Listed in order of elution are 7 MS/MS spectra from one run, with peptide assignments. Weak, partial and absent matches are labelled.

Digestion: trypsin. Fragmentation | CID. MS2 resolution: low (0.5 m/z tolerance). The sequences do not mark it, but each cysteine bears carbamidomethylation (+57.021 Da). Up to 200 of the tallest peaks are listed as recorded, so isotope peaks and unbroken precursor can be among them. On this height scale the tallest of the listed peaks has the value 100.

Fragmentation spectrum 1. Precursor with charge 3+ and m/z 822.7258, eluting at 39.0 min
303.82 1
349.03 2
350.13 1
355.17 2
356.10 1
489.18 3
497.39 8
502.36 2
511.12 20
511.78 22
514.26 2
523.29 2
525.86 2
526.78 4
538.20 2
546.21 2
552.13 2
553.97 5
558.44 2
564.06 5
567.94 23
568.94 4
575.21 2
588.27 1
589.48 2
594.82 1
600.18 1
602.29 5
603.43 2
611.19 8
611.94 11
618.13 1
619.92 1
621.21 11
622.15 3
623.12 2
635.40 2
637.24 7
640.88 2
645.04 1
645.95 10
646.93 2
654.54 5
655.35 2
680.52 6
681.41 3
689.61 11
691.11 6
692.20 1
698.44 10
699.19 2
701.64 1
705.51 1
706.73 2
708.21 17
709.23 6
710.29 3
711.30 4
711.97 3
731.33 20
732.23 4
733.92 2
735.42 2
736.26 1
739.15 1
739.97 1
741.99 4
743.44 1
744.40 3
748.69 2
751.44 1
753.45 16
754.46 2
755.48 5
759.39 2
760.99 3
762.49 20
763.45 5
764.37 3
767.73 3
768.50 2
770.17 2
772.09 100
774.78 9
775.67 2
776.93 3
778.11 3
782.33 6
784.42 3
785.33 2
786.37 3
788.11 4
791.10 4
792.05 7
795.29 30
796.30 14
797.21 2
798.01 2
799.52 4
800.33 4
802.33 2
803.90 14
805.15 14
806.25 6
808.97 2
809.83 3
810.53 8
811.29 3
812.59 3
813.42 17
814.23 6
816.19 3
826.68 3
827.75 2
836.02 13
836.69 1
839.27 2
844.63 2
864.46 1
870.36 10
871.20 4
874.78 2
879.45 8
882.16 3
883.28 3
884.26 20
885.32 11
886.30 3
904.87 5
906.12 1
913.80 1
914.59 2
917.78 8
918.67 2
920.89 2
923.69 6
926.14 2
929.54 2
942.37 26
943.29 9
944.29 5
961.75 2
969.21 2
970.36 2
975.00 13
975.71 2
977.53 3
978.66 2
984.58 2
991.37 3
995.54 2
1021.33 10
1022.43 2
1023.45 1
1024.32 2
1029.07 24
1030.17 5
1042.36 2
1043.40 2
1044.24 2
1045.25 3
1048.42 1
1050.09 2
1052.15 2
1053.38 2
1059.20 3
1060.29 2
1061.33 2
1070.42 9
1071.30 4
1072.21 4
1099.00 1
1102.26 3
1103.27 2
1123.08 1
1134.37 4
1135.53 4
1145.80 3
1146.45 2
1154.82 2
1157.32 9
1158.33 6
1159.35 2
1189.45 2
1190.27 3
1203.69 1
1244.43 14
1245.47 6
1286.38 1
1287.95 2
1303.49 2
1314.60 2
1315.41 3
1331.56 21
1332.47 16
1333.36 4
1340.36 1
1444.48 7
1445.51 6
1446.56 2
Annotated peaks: 621.21: y6, 708.21: y7, 795.29: y8, 942.37: y9, 1070.42: y10, 1157.32: y11, 1244.43: y12, 1331.56: y13, 813.42: b7, 1021.33: b9, 511.12: b9^2+, 567.94: b10^2+, 762.49: b14^2+, 836.02: b15^2+, 753.45: b14-18^2+, 870.36: b16-18^2+, 645.95: b12-18^2+ or y19-18^3+, 698.44: b13^2+ or b6, 884.26: y17^2+ or b8, 622.15: y6 isotope, 709.23: y7 isotope, 814.23: b7 isotope, 943.29: y9 isotope, 1022.43: b9 isotope, 1071.30: y10 isotope, 1158.33: y11 isotope, 1245.47: y12 isotope, 1332.47: y13 isotope
Proposed sequence: RLLEGEDAHLSSSQFSSGSQSSR at M+1 (fairly high)
Molecular formula: C100H161N33O40

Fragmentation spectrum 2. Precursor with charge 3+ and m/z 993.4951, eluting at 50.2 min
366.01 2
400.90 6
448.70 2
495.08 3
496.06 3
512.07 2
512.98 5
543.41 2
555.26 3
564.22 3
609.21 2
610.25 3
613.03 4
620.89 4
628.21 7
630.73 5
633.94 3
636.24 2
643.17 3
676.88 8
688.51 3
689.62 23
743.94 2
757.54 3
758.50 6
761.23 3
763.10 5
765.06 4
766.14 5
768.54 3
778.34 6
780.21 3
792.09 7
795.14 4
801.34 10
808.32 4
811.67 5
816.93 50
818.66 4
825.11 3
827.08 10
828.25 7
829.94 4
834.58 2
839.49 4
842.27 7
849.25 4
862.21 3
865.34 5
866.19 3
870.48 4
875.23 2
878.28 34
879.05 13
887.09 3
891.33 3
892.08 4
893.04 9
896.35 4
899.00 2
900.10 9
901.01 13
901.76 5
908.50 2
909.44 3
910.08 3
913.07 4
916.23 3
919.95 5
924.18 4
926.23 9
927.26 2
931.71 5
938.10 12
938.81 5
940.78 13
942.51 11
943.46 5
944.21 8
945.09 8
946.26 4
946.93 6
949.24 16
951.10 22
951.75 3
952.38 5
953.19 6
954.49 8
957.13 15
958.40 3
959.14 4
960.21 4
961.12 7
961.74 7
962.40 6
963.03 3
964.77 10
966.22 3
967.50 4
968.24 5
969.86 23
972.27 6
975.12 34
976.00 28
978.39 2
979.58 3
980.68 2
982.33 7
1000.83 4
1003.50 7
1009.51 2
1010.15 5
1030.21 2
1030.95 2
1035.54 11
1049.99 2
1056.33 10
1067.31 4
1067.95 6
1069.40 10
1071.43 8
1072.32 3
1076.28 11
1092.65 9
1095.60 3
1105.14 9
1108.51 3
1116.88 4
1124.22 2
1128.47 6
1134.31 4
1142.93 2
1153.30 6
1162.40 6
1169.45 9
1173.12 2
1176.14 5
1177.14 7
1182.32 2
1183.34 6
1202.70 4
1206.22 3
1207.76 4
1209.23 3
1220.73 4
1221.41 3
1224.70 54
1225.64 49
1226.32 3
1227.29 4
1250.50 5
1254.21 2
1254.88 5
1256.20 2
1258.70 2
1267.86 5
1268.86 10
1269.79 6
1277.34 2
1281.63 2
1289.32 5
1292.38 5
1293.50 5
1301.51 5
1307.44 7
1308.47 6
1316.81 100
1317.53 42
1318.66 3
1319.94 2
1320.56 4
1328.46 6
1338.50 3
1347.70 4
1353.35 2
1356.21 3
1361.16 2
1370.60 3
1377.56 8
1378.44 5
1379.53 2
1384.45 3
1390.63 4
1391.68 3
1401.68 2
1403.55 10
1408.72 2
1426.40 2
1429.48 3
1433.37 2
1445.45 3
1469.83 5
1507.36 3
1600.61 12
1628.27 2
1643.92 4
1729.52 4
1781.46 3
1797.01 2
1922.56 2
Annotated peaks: 926.23: y10, 689.62: y14^2+, 942.51: y19^2+, 1035.54: y21^2+, 1224.70: y25^2+, 816.93: y25^3+, 1316.81: y27^2+, 878.28: y27^3+, 1600.61: b17, 801.34: b17^2+, 1076.28: b22^2+, 1069.40: y11-17, 927.26: y10 isotope
Proposed sequence: SSGNPSPPALGEGPRPVPPPCVPSGGGAPER at M+1 (medium); else SSGN[Deamidated]PSPPALGEGPRPVPPPCVPSGGGAPER (very low)
The extra dalton could be deamidation or an isotope peak.

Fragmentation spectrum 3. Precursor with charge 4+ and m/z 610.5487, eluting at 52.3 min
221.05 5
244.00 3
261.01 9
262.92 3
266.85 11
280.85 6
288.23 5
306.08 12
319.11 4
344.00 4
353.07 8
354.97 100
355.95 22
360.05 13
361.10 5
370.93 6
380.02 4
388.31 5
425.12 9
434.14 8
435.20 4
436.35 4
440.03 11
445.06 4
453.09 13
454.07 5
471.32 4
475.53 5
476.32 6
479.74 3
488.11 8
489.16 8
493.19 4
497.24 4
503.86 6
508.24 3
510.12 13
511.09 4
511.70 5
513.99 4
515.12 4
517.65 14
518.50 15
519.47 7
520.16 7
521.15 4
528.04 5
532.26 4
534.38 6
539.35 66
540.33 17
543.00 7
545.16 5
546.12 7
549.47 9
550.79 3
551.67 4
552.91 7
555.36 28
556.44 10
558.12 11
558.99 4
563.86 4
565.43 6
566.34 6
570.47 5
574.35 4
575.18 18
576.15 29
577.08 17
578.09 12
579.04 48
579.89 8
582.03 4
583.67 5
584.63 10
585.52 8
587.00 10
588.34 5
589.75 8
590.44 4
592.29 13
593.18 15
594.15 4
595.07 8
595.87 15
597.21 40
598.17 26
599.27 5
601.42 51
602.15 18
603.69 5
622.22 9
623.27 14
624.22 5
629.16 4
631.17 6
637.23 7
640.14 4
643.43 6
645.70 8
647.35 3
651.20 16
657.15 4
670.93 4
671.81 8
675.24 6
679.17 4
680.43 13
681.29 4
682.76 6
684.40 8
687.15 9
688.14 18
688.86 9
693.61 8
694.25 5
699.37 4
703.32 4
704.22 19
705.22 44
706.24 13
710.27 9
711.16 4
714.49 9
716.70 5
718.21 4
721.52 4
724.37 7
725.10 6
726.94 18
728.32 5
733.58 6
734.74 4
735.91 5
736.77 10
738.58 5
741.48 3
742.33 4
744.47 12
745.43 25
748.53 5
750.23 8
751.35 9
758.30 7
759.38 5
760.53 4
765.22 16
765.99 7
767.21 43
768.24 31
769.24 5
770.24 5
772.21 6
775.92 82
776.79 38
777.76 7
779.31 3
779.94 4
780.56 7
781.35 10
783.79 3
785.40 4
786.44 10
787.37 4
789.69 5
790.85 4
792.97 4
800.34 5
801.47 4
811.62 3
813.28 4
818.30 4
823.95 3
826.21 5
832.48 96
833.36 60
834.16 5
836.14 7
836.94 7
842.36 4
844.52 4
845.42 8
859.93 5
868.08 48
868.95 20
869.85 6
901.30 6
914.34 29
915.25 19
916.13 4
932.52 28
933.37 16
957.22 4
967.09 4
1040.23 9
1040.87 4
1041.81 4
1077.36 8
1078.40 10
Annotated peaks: 261.01: y2, 360.05: y3, 489.16: y4, 576.15: y5, 705.22: y6, 745.43: y13^2+, 845.42: y15^2+, 750.23: b6, 775.92: b13^2+, 832.48: b14^2+, 868.08: b15^2+, 579.04: b15^3+, 932.52: b16^2+, 706.24: y6 isotope
Proposed sequence: IQHELEEAEERADIAESQ[Deamidated]VNK (low); else LQHELEEAEERADIAESQ[Deamidated]VNK (low); else IQHELEEAEERADIAESQVN[Deamidated]K (very low)

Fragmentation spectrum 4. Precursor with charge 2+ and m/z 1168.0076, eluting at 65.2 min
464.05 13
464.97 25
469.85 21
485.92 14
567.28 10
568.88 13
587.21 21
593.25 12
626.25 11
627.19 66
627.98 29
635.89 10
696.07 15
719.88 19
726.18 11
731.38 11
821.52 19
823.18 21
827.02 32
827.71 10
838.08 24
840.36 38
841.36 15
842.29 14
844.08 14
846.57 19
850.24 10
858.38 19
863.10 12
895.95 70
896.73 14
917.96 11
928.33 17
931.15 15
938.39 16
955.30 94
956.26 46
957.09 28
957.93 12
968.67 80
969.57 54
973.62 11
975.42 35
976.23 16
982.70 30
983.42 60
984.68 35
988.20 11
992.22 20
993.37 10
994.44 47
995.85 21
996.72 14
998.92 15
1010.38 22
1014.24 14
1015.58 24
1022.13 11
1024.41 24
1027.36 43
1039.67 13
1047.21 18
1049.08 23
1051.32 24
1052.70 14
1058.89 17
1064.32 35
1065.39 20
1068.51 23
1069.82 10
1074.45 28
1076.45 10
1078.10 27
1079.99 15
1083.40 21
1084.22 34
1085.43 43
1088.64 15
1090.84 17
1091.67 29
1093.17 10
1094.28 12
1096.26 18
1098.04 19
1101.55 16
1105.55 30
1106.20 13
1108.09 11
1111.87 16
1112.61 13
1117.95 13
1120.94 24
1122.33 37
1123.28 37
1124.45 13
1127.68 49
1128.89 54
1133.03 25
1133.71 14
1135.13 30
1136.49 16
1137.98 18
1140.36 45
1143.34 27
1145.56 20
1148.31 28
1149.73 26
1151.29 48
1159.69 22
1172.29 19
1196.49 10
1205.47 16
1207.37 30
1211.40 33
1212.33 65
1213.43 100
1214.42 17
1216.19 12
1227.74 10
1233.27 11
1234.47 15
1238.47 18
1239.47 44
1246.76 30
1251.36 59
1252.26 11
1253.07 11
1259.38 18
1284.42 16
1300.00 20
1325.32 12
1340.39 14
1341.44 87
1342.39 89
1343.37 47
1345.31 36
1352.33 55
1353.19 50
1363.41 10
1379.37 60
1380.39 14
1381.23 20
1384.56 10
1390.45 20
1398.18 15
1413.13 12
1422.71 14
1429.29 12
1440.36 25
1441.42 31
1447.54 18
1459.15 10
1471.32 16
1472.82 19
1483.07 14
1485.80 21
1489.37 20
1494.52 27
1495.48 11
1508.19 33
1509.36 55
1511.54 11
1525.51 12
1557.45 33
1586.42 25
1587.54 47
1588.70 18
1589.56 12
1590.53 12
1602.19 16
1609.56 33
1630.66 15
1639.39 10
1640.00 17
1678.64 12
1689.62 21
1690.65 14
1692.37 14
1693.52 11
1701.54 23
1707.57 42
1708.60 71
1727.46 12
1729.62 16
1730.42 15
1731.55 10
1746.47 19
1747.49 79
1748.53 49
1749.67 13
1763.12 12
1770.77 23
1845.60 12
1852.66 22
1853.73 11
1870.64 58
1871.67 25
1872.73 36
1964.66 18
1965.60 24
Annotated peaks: 464.05: y3, 627.19: y4, 726.18: y5, 840.36: y6, 955.30: y7, 1083.40: y8, 1212.33: y9, 1341.44: y10, 1440.36: y11, 1587.54: y12, 1747.49: y13, 587.21: b6, 1122.33: b10, 1251.36: b11, 1379.37: b12, 1494.52: b13, 1707.57: b15, 1870.64: b16, 823.18: y6-17, 1689.62: b15-18, 1852.66: b16-18, 841.36: y6 isotope, 956.26: y7 isotope, 1252.26: b11 isotope, 1342.39: y10 isotope, 1380.39: b12 isotope, 1495.48: b13 isotope, 1588.70: y12 isotope, 1690.65: b15-18 isotope, 1748.53: y13 isotope, 1853.73: b16-18 isotope, 1871.67: b16 isotope
Proposed sequence: TSLADVCFVEEQN[Deamidated]NVYCER at M+1 (fairly high)
Molecular formula: C97H148N26O37S2

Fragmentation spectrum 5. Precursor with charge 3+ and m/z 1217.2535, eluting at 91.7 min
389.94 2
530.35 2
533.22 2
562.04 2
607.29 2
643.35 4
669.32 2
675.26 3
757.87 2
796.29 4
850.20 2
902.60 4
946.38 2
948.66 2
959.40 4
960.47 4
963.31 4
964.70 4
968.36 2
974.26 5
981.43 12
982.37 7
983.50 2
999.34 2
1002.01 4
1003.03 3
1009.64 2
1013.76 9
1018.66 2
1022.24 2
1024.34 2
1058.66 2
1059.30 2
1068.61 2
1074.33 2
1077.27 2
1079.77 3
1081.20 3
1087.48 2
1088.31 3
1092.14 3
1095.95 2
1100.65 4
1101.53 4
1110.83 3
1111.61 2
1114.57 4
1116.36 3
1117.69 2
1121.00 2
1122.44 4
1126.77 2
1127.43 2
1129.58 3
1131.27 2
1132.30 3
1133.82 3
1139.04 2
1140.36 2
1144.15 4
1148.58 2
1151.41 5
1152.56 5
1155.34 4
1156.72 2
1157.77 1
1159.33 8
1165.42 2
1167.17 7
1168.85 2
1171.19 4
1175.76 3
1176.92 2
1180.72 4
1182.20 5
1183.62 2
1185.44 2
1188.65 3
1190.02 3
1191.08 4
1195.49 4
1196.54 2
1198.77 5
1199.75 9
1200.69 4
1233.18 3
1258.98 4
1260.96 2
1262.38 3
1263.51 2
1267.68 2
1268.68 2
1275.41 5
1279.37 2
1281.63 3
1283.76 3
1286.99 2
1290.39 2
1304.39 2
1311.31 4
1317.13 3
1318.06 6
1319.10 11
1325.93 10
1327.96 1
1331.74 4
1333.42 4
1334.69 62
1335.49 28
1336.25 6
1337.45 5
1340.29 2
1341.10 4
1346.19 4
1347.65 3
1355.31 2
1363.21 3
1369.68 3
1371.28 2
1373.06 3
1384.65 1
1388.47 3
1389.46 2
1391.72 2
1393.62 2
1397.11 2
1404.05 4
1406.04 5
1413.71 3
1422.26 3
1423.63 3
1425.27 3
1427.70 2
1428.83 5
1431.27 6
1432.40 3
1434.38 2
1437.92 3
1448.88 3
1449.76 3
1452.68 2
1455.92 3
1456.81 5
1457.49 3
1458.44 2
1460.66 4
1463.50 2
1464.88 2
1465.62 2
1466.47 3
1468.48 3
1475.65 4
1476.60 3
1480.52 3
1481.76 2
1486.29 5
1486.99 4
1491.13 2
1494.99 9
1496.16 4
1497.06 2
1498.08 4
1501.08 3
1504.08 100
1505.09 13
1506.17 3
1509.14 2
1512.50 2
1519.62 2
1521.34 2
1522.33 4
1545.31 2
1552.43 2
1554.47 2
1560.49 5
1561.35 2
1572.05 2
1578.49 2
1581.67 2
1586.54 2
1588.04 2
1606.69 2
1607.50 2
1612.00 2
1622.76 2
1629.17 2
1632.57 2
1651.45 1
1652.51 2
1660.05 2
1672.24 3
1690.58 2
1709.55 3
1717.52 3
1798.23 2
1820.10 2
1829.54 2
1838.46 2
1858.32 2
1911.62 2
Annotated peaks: 796.29: y7, 959.40: y8, 1334.69: y24^2+, 1504.08: y27^2+, 643.35: b6, 981.43: b9, 1175.76: b11, 1325.93: y24-18^2+, 982.37: b9 isotope, 1176.92: b11 isotope
Proposed sequence: DITTVIPQIPPDNANIIECIDN[Deamidated]SGVYTNEYGGR (very low); else DITTVIPQIPPDNANIIECIDNSGVYTNEYGGR at M+1 (very low); else DITTVIPQIPPDNAN[Deamidated]IIECIDNSGVYTNEYGGR (very low); else DITTVIPQIPPDN[Deamidated]ANIIECIDNSGVYTNEYGGR (very low)

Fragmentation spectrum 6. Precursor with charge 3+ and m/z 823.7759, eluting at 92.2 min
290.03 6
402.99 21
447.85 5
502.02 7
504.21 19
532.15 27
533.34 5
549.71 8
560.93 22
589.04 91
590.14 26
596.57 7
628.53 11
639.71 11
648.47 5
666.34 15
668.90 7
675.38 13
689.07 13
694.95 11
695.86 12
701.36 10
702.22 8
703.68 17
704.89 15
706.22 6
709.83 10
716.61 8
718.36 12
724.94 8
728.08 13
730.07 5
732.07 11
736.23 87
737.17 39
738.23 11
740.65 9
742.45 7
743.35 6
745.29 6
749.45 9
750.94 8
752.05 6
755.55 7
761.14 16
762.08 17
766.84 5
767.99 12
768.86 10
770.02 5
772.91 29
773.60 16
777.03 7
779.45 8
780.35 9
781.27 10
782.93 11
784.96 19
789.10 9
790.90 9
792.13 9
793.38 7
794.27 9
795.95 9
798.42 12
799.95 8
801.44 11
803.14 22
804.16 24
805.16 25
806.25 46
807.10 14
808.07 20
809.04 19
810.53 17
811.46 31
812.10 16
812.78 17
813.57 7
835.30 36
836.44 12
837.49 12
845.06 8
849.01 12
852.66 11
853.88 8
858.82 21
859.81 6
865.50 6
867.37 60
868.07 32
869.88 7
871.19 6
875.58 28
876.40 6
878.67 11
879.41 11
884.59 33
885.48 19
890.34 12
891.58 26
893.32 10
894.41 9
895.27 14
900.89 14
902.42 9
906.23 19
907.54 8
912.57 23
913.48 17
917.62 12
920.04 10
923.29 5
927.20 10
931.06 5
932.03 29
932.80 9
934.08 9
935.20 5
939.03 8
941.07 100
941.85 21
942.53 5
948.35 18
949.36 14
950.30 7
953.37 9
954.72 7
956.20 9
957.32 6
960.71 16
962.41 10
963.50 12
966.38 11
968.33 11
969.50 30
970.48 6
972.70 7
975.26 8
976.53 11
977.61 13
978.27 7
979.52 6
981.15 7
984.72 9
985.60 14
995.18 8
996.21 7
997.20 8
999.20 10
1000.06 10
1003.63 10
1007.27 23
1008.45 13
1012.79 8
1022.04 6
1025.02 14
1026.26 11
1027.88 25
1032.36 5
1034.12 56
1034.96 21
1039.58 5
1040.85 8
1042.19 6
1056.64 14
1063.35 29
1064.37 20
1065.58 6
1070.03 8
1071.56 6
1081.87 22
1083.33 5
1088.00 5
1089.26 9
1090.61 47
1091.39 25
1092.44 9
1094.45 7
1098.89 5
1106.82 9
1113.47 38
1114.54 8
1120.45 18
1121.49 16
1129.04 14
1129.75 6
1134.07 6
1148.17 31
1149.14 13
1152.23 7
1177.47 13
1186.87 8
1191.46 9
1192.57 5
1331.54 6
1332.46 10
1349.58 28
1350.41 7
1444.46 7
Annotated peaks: 290.03: y3, 589.04: y6, 736.23: y7, 835.30: y8, 1063.35: y10, 1120.45: y11, 1191.46: y12, 706.22: b6, 639.71: b12^2+, 1349.58: b13, 675.38: b13^2+, 703.68: b14^2+, 867.37: b17^2+, 941.07: b18^2+, 1034.12: b20^2+, 1090.61: b21^2+, 1331.54: b13-18, 590.14: y6 isotope, 737.17: y7 isotope, 836.44: y8 isotope, 1064.37: y10 isotope, 1121.49: y11 isotope, 1192.57: y12 isotope, 1350.41: b13 isotope
Proposed sequence: YTLTVKDAALSDAGEVVFSVLGLT (fairly high)
Molecular formula: C112H181N25O37
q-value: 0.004

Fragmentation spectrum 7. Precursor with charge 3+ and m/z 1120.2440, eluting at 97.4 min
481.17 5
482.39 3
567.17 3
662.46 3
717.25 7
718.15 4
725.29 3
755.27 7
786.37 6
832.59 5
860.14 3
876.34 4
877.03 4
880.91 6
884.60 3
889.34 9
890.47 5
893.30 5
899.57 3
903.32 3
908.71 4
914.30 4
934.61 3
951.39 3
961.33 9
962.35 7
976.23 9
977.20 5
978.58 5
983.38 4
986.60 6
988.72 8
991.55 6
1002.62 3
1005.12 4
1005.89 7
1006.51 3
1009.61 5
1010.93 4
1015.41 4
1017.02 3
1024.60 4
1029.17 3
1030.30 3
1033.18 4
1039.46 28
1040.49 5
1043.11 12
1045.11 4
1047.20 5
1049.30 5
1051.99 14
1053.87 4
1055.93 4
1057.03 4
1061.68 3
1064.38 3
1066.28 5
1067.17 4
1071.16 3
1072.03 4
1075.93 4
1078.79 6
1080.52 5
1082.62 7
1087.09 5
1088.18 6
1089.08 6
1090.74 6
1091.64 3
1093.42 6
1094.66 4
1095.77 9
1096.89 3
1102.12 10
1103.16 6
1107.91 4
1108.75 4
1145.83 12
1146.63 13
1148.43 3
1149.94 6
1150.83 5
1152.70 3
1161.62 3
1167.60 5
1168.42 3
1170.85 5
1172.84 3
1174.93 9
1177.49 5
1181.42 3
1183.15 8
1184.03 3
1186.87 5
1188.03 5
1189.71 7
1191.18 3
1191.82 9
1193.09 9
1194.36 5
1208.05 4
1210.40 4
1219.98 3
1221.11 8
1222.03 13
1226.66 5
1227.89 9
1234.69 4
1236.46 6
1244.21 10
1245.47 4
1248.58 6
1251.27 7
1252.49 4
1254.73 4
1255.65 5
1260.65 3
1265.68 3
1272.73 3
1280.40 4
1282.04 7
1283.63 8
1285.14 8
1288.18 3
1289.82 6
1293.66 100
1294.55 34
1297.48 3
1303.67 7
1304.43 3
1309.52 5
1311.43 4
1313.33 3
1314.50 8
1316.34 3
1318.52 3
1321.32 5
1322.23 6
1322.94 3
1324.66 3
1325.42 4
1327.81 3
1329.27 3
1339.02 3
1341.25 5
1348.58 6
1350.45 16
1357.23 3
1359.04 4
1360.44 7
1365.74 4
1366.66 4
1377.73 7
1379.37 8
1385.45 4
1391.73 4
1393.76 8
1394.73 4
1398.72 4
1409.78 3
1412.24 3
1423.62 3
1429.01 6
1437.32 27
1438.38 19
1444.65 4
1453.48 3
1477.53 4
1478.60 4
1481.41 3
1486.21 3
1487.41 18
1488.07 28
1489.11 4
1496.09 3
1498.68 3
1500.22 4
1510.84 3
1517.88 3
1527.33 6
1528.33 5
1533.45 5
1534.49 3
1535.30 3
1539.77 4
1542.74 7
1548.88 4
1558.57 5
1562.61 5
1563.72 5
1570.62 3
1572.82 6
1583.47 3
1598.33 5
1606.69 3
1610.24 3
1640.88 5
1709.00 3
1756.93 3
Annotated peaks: 889.34: y8, 976.23: y9, 1293.66: y23^2+, 1350.45: y24^2+, 1393.76: y25^2+, 1437.32: y26^2+, 1488.07: y27^2+, 1183.15: b22-18^2+, 890.47: y8 isotope, 977.20: y9 isotope
Proposed sequence: LTGLTSSIPDMILGHLFSQEELSGN[Deamidated]SELIQK (medium); else LTGLTSSIPDMILGHLFSQEELSGNSELIQ[Deamidated]K (very low)
The fragments leave the site open.